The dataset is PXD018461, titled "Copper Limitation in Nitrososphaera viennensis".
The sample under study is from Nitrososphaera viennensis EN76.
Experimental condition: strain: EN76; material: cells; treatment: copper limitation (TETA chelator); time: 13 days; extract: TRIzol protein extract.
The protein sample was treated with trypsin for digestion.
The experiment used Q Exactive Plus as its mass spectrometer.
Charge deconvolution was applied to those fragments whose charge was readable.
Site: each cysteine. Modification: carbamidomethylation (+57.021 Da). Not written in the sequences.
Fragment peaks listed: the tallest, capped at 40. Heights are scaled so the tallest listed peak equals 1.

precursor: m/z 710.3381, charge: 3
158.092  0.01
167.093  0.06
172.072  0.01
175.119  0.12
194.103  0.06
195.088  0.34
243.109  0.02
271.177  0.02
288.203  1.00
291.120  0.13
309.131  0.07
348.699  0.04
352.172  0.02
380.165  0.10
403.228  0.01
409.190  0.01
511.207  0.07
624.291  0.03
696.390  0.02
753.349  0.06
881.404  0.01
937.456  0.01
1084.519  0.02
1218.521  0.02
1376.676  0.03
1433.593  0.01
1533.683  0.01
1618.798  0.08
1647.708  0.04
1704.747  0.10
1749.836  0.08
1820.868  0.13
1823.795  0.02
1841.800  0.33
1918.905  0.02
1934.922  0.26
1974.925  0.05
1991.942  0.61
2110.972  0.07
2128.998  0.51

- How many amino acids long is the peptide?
  Residues: 17.

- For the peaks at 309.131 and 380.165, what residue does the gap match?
  Gap 71.034: alanine (A), residue mass 71.037.

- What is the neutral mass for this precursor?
  In daltons, 2127.992, from (m/z − 1.00728) × 3.

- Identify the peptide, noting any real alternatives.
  {"HGNAMIEQFFEEHRDLR": "high"}

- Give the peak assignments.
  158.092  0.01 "y1-NH3+"
167.093  0.06 "a2+"
172.072  0.01 "int. GN"
175.119  0.12 "y1+"
194.103  0.06 "?"
195.088  0.34 "b2+"
243.109  0.02 "int. GNA"
271.177  0.02 "y2-NH3+"
288.203  1.00 "y2+"
291.120  0.13 "b3-H2O+"
309.131  0.07 "b3+"
348.699  0.04 "y5++"
352.172  0.02 "a4+"
380.165  0.10 "b4+"
403.228  0.01 "y3+"
409.190  0.01 "?"
511.207  0.07 "b5+"
624.291  0.03 "b6+"
696.390  0.02 "y5+"
753.349  0.06 "?"
881.404  0.01 "?"
937.456  0.01 "y7-NH3+"
1084.519  0.02 "y8-NH3+"
1218.521  0.02 "?"
1376.676  0.03 "y10+"
1433.593  0.01 "?"
1533.683  0.01 "?"
1618.798  0.08 "y12+"
1647.708  0.04 "?"
1704.747  0.10 "?"
1749.836  0.08 "y13+"
1820.868  0.13 "y14+"
1823.795  0.02 "b15-H2O+"
1841.800  0.33 "b15+"
1918.905  0.02 "?"
1934.922  0.26 "y15+"
1974.925  0.05 "y16-NH3+"
1991.942  0.61 "y16+"
2110.972  0.07 "?"
2128.998  0.51 "prec+"